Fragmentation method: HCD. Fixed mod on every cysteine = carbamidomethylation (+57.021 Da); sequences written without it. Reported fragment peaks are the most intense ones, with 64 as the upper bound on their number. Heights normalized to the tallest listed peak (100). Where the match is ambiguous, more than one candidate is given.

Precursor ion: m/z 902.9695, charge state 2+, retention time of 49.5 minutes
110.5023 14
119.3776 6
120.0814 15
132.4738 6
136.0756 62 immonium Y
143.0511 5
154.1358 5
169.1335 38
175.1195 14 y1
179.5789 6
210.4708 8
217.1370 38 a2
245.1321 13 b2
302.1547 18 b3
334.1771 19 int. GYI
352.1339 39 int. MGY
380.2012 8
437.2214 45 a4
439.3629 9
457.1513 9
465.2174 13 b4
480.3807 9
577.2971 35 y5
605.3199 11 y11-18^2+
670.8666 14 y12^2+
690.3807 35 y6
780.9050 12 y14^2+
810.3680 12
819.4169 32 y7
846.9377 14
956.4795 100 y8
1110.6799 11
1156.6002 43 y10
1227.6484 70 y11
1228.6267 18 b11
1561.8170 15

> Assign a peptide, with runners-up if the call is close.
IMGYIASLHELATTER, 0.99

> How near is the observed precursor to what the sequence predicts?
Taking 902.9667 as the calculated m/z, the error equals +3.1 ppm.

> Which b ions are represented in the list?
b2, b3, b4 and b11.

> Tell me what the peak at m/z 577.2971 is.
m/z 577.2971: y5, the last 5 residues (ATTER), charge 1+.

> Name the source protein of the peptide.
Alsin (ALS2, Q96Q42), residues 688 to 703.